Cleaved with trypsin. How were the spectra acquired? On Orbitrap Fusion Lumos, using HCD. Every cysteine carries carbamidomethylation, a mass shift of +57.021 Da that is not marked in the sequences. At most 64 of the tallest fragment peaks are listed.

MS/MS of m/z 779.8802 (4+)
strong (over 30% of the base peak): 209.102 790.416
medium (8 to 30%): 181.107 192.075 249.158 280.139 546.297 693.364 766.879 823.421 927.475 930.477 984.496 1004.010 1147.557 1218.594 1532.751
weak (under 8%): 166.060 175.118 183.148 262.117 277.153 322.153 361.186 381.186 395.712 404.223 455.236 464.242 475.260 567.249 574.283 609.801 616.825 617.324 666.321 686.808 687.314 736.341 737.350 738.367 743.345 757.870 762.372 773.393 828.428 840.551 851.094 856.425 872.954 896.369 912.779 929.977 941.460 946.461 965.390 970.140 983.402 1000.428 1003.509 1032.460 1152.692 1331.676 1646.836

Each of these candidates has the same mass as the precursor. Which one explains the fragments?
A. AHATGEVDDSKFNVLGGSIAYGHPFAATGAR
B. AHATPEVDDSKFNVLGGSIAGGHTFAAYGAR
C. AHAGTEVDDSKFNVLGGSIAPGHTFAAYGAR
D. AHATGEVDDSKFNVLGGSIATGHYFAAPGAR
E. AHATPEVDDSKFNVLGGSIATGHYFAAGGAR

A: AHATGEVDDSKFNVLGGSIAYGHPFAATGAR.

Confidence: high, 99%
Matched peaks: y1 175.118 | a2 181.107 | b2 209.102 | int(FN) 262.117 | b3 280.139 | int(FNV) 361.186 | b4 381.186 | y8^2+ 395.712 | y4 404.223 | y9-H2O^2+ 455.236 | y9^2+ 464.242 | y5 475.260 | y6 546.297 | b6 567.249 | y11^2+ 574.283 | y12^2+ 609.801 | b7 666.321 | b13^2+ 686.808 | b13^2+ 13C 687.314 | y7 693.364 | b14^2+ 736.341 | y15^2+ 738.367 | y16-H2O^2+ 757.870 | y16^2+ 766.879 | y8-NH3 773.393 | y8 790.416 | y17^2+ 823.421 | y18^2+ 872.954 | b9 896.369 | y27^3+ 912.779 | y9 927.475 | y19^2+ 929.977 | y19^2+ 13C 930.477 | y28^3+ 946.461 | b10-H2O 965.390 | y29^3+ 970.140 | b10 983.402 | y10 984.496 | y20^2+ 1003.509 | y20^2+ 13C 1004.010 | y11 1147.557 | y12 1218.594 | y13 1331.676 | y16 1532.751